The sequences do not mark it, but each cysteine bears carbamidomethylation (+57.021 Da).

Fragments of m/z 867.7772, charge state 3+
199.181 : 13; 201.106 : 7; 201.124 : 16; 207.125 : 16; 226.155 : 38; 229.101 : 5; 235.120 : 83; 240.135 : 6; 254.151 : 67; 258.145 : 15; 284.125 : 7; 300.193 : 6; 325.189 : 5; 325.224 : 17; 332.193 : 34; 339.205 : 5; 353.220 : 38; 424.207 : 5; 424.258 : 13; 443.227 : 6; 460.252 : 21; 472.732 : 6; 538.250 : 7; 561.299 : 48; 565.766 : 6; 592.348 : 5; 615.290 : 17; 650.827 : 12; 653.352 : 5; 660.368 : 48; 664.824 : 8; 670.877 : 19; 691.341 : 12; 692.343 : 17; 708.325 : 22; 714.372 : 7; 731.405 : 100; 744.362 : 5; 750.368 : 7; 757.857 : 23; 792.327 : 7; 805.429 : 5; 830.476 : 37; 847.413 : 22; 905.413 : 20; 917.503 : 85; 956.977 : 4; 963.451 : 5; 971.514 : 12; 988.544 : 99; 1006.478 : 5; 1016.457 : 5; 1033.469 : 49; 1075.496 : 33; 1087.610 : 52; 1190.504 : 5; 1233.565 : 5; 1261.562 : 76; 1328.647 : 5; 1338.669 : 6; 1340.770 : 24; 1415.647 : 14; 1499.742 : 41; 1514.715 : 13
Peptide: ADPANEGHLGAPMPGVVASVAVTQGQK
Estimated confidence: high
Mods: none
Error: +3.1 ppm
Intensity explained: 68%
Backbone bonds with an ion: 16 of 26
Protein match: Pyruvate carboxylase (Pden_4144, A1B9L4)
Precursor neutral mass: 2600.310 Da
Residues the ladder does not order: A1-P3, A4-H8, G10-A11, P14-G15, G25-K27
Peak annotations: 201.11 int. PM-CO, 201.12 int. VT, 229.10 int. PM, 254.15 int. PGV, 258.15 y2-NH3, 284.13 b3, 332.19 y3, 339.21 int. LGAP, 353.22 int. PGVV, 424.26 int. PGVVA, 443.23 y4-NH3, 460.25 y4, 561.30 y5, 565.77 b12 2+, 660.37 y6, 670.88 y14 2+, 708.33 b15 2+, 714.37 y7-NH3, 731.41 y7, 757.86 b16 2+, 792.33 b8, 830.48 y8, 905.41 b9, 917.50 y9, 971.51 y10-NH3, 988.54 y10, 1033.47 b11, 1087.61 y11, 1233.57 a13, 1261.56 b13, 1415.65 b15, 1514.72 b16

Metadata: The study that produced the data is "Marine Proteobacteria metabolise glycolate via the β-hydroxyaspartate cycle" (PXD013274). Origin (species): Paracoccus denitrificans PD1222. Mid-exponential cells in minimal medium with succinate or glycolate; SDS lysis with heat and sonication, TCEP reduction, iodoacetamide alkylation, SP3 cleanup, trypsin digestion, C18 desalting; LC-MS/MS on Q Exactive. Experimental condition: strain: PD1222; material: cells; time: mid-exponential phase; extract: SDS lysate, tryptic peptides (SP3). The protease used was trypsin. Note that the instrument was Q Exactive.